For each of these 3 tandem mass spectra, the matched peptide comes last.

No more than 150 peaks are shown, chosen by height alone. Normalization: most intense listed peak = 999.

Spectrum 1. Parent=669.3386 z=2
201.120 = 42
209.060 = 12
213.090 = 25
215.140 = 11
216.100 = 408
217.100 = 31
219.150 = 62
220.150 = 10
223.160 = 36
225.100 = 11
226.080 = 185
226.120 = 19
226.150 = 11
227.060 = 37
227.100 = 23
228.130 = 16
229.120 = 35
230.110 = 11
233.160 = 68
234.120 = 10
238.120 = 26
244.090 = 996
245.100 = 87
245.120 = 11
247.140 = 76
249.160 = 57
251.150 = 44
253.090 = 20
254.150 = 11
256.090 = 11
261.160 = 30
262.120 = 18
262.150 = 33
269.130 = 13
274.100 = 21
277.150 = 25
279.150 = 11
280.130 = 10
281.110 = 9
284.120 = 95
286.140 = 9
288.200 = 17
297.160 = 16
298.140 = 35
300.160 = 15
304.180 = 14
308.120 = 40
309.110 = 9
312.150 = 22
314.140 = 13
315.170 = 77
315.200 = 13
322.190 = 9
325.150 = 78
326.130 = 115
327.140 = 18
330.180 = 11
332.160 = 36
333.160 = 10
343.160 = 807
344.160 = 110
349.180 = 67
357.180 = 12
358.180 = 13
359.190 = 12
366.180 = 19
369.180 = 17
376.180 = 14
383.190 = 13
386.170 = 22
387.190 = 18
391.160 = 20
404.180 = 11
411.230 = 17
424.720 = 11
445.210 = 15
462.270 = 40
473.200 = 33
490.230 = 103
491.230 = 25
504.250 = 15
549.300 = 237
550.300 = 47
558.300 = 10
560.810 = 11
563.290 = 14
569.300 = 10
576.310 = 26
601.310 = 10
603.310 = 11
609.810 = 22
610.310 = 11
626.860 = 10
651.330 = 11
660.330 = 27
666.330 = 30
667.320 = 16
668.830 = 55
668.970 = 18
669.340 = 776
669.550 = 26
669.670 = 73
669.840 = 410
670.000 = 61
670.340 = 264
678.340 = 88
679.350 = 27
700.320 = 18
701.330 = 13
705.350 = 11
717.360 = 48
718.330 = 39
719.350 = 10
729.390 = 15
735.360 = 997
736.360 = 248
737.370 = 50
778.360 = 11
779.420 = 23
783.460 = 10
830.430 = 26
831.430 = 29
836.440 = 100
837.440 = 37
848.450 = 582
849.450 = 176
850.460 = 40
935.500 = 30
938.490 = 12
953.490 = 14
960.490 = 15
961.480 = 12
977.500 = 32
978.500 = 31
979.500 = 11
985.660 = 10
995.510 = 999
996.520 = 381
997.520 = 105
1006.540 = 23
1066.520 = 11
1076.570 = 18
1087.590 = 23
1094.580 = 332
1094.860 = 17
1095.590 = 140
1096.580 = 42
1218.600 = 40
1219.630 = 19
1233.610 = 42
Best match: NEVFIGESLSSR
Certainty: firm
Next best: none close
Modifications: none; Precursor error: +0.3 ppm; Bonds covered: 9 of 11; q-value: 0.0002; Residues the ladder does not order: N1-E2, S11-R12
Fragment ions: 262.150 is y2+, 349.180 is y3+, 462.270 is y4+, 549.300 is y5+, 678.340 is y6+, 735.360 is y7+, 848.450 is y8+, 424.720 is y8++, 995.510 is y9+, 1094.580 is y10+, 244.090 is b2+, 343.160 is b3+, 490.230 is b4+, 603.310 is b5+, 660.330 is b6+, 245.120 is y2-NH3+, 332.160 is y3-NH3+, 717.360 is y7-H2O+, 718.330 is y7-NH3+, 830.430 is y8-H2O+, 831.430 is y8-NH3+, 977.500 is y9-H2O+, 1076.570 is y10-H2O+, 226.080 is b2-H2O+, 325.150 is b3-H2O+, 326.130 is b3-NH3+, 473.200 is b4-NH3+, 216.100 is a2+, 315.170 is a3+, 669.340 is prec++, 256.090 is int. GES-H2O, 261.160 is int. FI, 274.100 is int. GES, 333.160 is y3-NH3+ 13C, 344.160 is b3+ 13C, 491.230 is b4+ 13C, 550.300 is y5+ 13C, 669.840 is prec++ 13C, 670.340 is prec++ 13C2, 736.360 is y7+ 13C, 737.370 is y7+ 13C2, 849.450 is y8+ 13C, 850.460 is y8+ 13C2, 978.500 is y9-H2O+ 13C, 979.500 is y9-H2O+ 13C2, 996.520 is y9+ 13C, 997.520 is y9+ 13C2, 1095.590 is y10+ 13C

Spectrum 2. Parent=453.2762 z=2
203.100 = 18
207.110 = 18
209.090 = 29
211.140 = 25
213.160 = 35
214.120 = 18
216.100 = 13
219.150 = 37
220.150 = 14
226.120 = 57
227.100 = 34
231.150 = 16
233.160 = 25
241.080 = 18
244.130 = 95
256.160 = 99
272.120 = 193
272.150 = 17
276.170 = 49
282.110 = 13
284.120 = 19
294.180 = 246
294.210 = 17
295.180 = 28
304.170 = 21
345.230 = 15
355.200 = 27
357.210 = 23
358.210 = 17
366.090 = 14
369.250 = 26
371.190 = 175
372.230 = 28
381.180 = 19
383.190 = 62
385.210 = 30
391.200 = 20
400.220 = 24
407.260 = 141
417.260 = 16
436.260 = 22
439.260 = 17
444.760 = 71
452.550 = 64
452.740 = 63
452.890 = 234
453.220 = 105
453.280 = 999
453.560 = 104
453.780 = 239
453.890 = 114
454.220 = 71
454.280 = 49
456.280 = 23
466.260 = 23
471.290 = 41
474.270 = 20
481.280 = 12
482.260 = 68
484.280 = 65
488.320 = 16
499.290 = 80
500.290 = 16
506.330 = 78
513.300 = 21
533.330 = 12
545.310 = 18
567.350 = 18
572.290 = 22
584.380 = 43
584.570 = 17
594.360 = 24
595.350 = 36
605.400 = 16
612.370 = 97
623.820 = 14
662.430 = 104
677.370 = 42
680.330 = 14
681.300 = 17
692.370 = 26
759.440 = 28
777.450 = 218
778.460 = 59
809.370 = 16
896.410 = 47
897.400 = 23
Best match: KDGVVLFK
Certainty: firm
Next best: none close
Modifications: none; Precursor error: -0.4 ppm; Bonds covered: 7 of 7; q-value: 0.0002; Residues the ladder does not order: none
Fragment ions: 294.180 is y2+, 407.260 is y3+, 506.330 is y4+, 605.400 is y5+, 662.430 is y6+, 777.450 is y7+, 244.130 is b2+, 400.220 is b4+, 499.290 is b5+, 612.370 is b6+, 759.440 is b7+, 276.170 is y2-H2O+, 488.320 is y4-H2O+, 226.120 is b2-H2O+, 227.100 is b2-NH3+, 284.120 is b3-NH3+, 383.190 is b4-NH3+, 481.280 is b5-H2O+, 482.260 is b5-NH3+, 594.360 is b6-H2O+, 595.350 is b6-NH3+, 471.290 is a5+, 584.380 is a6+, 444.760 is prec-NH3++, 213.160 is int. VL, 369.250 is int. GVVL, 371.190 is int. DGVV, 295.180 is y2+ 13C, 500.290 is b5+ 13C, 778.460 is y7+ 13C

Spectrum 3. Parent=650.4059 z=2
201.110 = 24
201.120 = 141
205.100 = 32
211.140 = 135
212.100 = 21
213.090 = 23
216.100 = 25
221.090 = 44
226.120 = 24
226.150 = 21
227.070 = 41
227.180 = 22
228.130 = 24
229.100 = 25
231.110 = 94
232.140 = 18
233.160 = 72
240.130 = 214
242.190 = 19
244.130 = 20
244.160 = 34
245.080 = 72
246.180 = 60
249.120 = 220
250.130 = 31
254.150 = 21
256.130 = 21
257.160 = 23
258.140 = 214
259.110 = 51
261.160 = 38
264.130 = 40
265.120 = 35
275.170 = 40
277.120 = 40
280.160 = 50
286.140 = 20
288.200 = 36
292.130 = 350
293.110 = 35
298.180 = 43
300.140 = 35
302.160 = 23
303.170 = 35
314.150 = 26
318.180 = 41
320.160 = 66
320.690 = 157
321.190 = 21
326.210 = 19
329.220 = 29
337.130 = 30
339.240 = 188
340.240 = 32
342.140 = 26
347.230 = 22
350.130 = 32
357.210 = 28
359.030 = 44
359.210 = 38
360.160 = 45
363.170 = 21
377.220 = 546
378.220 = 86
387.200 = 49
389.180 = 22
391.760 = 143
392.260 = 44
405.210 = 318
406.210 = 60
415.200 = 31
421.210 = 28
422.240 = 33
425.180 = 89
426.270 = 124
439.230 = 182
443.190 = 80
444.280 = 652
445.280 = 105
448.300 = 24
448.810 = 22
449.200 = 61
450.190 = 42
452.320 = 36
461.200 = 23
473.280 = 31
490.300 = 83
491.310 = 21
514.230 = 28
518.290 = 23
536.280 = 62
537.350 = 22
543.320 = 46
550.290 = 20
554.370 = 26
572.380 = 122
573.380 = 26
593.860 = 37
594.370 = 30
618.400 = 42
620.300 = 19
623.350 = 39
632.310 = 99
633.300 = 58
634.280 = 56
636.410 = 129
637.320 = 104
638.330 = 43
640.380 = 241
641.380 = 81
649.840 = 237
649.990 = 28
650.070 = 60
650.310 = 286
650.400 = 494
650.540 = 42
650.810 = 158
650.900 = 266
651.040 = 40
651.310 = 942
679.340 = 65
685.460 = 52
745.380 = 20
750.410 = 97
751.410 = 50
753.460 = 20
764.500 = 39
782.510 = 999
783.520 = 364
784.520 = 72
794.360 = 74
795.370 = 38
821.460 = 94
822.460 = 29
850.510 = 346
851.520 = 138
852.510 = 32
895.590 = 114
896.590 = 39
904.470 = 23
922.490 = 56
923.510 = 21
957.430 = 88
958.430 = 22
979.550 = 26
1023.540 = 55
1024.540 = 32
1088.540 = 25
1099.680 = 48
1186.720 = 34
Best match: LSGFIPLKPTVK
Certainty: firm
Next best: none close
Modifications: none; Precursor error: +0.8 ppm; Bonds covered: 10 of 11; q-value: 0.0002; Residues the ladder does not order: V11-K12
Fragment ions: 246.180 is y2+, 347.230 is y3+, 444.280 is y4+, 572.380 is y5+, 685.460 is y6+, 782.510 is y7+, 391.760 is y7++, 895.590 is y8+, 448.300 is y8++, 1099.680 is y10+, 1186.720 is y11+, 593.860 is y11++, 201.120 is b2+, 258.140 is b3+, 405.210 is b4+, 518.290 is b5+, 329.220 is y3-H2O+, 426.270 is y4-H2O+, 554.370 is y5-H2O+, 764.500 is y7-H2O+, 240.130 is b3-H2O+, 387.200 is b4-H2O+, 490.300 is a5+, 650.400 is prec++, 292.130 is int. SGF, 318.180 is int. GFI, 339.240 is int. PLK, 452.320 is int. IPLK, 340.240 is int. PLK 13C, 392.260 is y7++ 13C, 406.210 is b4+ 13C, 445.280 is y4+ 13C, 573.380 is y5+ 13C, 650.900 is prec++ 13C, 783.520 is y7+ 13C, 784.520 is y7+ 13C2, 896.590 is y8+ 13C

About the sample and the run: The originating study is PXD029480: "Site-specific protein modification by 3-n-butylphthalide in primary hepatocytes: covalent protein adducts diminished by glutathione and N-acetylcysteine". The sample analysed here came from Rattus norvegicus. Digestion of the proteins employed trypsin. The peptides were measured on Q Exactive HF-X.